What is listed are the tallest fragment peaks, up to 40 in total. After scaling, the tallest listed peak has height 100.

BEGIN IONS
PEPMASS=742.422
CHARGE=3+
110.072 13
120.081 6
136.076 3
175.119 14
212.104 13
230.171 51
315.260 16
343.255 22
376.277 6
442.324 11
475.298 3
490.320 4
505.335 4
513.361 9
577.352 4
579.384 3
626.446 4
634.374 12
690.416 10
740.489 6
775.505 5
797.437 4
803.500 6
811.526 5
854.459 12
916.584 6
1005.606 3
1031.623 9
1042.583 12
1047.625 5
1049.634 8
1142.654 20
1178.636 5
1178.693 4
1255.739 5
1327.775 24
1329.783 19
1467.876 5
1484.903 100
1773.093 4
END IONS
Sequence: FK[TMT6plex]GQILMPNIGYGSNK[TMT6plex] (prob. 0.99)
Elemental formula: C96[13C]8H167N23[15N]2O26S | Calculated monoisotopic mass: 2224.2444 Da | Matched intensity: 30% | From protein: Large ribosomal subunit protein eL32 (RPL32, P62910) | Position in protein: 49-64 | Precursor neutral mass: 2224.244 Da
Matched peaks: 376.277 is y1, 490.320 is y2, 577.352 is y3, 634.374 is y4, 797.437 is y5, 854.459 is y6, 1178.636 is y9, 505.335 is b2, 690.416 is b4, 803.500 is b5, 916.584 is b6, 1047.625 is b7, 775.505 is a5, 120.081 is Imm-F, 136.076 is Imm-Y, 230.171 is cleaved tag

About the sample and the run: Sample origin: Homo sapiens. The sample: strain: iPSC line with NKX2-1 GFP and SFTPC tdTomato reporters; material: iPSC-derived alveolar epithelial type 2 cells; genotype: doxycycline-inducible KRAS G12D in AAVS1; extract: whole proteome; tmt mix: doxycycline vs vehicle. The protein sample was treated with trypsin for digestion. For these measurements the instrument was Q Exactive HF-X. The software merged each recognised isotope cluster into one peak at charge 1.